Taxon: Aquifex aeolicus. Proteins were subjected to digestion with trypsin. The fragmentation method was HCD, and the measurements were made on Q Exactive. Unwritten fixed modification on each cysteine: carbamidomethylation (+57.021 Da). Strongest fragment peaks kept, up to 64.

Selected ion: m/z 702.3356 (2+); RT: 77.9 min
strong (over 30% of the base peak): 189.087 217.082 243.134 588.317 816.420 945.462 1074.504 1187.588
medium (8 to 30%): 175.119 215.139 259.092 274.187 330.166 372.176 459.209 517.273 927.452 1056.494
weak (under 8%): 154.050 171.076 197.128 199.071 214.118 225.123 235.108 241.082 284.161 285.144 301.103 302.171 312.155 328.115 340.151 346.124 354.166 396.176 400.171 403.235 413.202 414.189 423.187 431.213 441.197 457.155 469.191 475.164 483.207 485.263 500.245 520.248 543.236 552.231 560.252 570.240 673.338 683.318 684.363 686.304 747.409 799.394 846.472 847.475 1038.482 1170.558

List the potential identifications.
1. SELEEIDANEVR (confidence 99%)

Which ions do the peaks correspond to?
175.119	y1 +R
274.187	y2 +V
517.273	y4 +NE
816.420	y7 +IDA
945.462	y8 +E
1074.504	y9 +E
1187.588	y10 +L
217.082	b2 +SE
330.166	b3 +L
459.209	b4 +E
500.245	y4-NH3
686.304	y6-NH3
799.394	y7-NH3
927.452	y8-H2O
1056.494	y9-H2O
1170.558	y10-NH3
199.071	b2-H2O
312.155	b3-H2O
441.197	b4-H2O
570.240	b5-H2O
683.318	b6-H2O
189.087	a2
302.171	a3
431.213	a4
215.139	internal EL-CO
225.123	internal EL-H2O
241.082	internal EE-H2O
243.134	internal EL
259.092	internal EE
354.166	internal ELE-H2O
372.176	internal ELE
485.263	internal LEEI

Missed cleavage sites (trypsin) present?
No.

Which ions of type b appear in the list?
b2, b3 and b4.

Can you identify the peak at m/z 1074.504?
m/z 1074.504 corresponds to y9, i.e. the last 9 residues (EEIDANEVR), charge 1+.

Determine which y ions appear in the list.
y1, y2, y4, y7, y8, y9 and y10.